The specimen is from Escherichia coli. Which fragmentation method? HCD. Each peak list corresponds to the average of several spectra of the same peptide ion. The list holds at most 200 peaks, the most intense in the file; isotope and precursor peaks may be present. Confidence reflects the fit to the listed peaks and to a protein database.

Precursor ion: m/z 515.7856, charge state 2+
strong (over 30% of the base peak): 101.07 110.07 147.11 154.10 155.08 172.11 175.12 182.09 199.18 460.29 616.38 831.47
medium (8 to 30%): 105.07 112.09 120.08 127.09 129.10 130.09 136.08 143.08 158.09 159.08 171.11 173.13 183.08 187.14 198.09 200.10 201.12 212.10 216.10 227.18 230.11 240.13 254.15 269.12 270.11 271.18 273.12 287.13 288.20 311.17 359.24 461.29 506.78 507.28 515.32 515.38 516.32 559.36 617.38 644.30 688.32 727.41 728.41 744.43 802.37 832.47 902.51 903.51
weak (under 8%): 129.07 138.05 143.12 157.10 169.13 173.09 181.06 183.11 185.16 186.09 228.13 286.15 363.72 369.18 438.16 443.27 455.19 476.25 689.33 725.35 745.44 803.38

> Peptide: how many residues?
10 residues long.

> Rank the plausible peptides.
1. QASQGVTALR	secure

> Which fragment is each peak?
101.07: a1
112.09: imm. R-NH3
129.10: internal GV-CO
155.08: internal TA-H2O
157.10: internal GV
158.09: y1-NH3
159.08: internal AS
172.11: a2
173.09: internal TA
173.13: internal VT-CO
175.12: y1
182.09: b2-H2O
183.08: b2-NH3
183.11: internal VT-H2O
186.09: internal QG
198.09: internal SQ-H2O
200.10: b2
201.12: internal VT
216.10: internal SQ
269.12: b3-H2O
270.11: b3-NH3
271.18: y2-NH3
273.12: internal SQG
287.13: b3
288.20: y2
359.24: y3
363.72: y7-H2O²⁺
443.27: y4-NH3
455.19: b5-NH3
460.29: y4
461.29: y4 isotope
506.78: p-H2O²⁺
507.28: p-H2O²⁺ isotope
559.36: y5
616.38: y6
617.38: y6 isotope
727.41: y7-NH3
728.41: y7-NH3 isotope
744.43: y7
745.44: y7 isotope
831.47: y8
832.47: y8 isotope
902.51: y9
903.51: y9 isotope

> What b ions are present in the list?
b2 and b3.

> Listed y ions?
y1, y2, y3, y4, y5, y6, y7, y8 and y9.

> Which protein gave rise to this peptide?
Cation efflux system protein CusB (cusB, P77239), residues 359 to 368.

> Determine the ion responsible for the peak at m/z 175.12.
m/z 175.12 is identified as y1, representing the last residue (R), charge 1+.